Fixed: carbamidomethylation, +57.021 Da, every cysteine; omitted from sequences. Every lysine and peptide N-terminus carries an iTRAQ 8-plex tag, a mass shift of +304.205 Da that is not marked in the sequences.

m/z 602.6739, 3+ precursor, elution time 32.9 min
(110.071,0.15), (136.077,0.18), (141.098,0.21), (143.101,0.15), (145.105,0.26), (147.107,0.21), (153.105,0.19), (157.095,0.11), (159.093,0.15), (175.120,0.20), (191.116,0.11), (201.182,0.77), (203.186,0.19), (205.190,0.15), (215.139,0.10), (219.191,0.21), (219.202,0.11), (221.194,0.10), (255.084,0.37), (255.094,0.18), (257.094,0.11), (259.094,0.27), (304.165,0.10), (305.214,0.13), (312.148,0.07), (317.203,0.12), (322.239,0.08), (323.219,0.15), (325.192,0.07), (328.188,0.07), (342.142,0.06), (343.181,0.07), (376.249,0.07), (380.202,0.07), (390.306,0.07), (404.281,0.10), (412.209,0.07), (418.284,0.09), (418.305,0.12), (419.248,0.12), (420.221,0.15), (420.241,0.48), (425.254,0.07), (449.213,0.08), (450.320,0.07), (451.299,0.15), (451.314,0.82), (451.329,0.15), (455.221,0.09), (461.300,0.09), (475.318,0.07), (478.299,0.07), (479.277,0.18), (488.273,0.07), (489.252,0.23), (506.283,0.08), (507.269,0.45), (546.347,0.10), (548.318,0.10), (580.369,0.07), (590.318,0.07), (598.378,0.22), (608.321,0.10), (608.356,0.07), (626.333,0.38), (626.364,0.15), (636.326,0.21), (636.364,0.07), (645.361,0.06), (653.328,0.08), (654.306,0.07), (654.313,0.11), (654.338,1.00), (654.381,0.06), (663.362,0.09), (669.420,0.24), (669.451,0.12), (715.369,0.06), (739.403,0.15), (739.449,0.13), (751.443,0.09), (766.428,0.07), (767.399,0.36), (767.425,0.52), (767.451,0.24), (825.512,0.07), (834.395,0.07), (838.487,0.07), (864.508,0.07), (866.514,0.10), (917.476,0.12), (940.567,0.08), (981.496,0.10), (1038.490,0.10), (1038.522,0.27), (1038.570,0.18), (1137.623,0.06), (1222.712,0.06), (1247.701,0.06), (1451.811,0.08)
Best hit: DSFLVN[Deamidated]GVAFK - 98%
Elemental formula: C70[13C]14H132N18[15N]2O23 | Calculated mass: 1805.0185 Da | Bonds covered: 9 of 10 | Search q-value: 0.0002 | Measured neutral mass: 1805.000 Da | Stretches of unproven order: V5-N6
Peaks accounted for:
- 305.214: whole tag
- 328.188: internal LVN[Deamidated]
- 420.241: b1
- 451.314: y1
- 479.277: a2
- 489.252: b2-H2O
- 507.269: b2
- 580.369: y2-H2O
- 598.378: y2
- 626.333: a3
- 636.326: b3-H2O
- 654.338: b3
- 669.420: y3
- 767.425: b4
- 825.512: y5
- 1038.522: b7
- 1137.623: b8

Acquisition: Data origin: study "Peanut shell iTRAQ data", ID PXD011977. The sample under study is from Arachis hypogaea. Experimental condition: run type: fraction series; material: shell; extract: high-pH reversed-phase peptide fraction; itraq channels: mixed treatment conditions. Proteins were cut into peptides with trypsin. Instrument = TripleTOF 5600.